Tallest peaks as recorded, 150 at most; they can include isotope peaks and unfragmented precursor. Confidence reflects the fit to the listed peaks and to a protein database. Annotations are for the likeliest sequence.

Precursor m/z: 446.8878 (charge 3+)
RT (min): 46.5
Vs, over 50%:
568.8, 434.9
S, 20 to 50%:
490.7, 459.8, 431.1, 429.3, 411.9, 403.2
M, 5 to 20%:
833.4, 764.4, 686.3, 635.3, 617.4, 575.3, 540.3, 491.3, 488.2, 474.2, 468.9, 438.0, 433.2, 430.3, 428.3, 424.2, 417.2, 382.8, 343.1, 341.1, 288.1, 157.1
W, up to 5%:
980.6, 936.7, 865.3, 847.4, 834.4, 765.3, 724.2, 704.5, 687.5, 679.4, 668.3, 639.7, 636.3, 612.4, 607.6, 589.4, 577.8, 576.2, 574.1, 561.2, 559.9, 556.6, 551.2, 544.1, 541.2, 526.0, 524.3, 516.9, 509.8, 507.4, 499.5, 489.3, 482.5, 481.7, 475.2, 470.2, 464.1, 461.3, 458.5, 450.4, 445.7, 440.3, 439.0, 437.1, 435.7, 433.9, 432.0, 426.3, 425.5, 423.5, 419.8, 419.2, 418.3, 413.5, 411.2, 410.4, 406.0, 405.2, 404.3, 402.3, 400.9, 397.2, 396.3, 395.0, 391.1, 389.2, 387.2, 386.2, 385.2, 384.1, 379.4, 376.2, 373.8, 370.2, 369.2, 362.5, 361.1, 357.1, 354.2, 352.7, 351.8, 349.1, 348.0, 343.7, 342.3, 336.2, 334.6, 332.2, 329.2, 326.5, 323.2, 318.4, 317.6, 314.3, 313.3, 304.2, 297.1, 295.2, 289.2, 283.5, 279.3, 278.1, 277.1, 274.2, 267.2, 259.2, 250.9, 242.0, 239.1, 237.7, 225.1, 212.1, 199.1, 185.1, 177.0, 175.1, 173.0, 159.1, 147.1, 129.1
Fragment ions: b2 (185.1), y5²⁺ (288.1), b4-H2O (323.2), b4 (341.1), b7²⁺ (382.8), y3-H2O (385.2), y3-H2O 13C (386.2), y3 (403.2), y3 13C (404.3), b8-H2O²⁺ (424.2), b8²⁺ (433.2), b9-H2O²⁺ (459.8), b9²⁺ (468.9), y4 (474.2), y4 13C (475.2), b5 (488.2), b5 13C (489.3), y8-H2O²⁺ (490.7), y10-H2O²⁺ (568.8), y5 (575.3), y5 13C (576.2), y10²⁺ (577.8), b6 (635.3), b6 13C (636.3), y6-H2O (686.3), y6-H2O 13C (687.5), b7 (764.4), b7 13C (765.3), y7-H2O (833.4), y7-H2O 13C (834.4), b8-H2O (847.4), b8 (865.3)
Match: SPGVFFETANNR (secure)
Neutral mass: 1337.642 Da

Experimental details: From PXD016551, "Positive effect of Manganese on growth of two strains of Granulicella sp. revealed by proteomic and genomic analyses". Taxon: Granulicella sp. The sample: strain: 5B5; genome: CP046444; material: cells (cytosolic protein extract); time: day 4 of growth; medium: PSYL5 medium. The enzyme used for digestion was trypsin. Acquisition: CID on LTQ Orbitrap Velos. Low-resolution MS/MS; allow 0.5 m/z on fragment masses.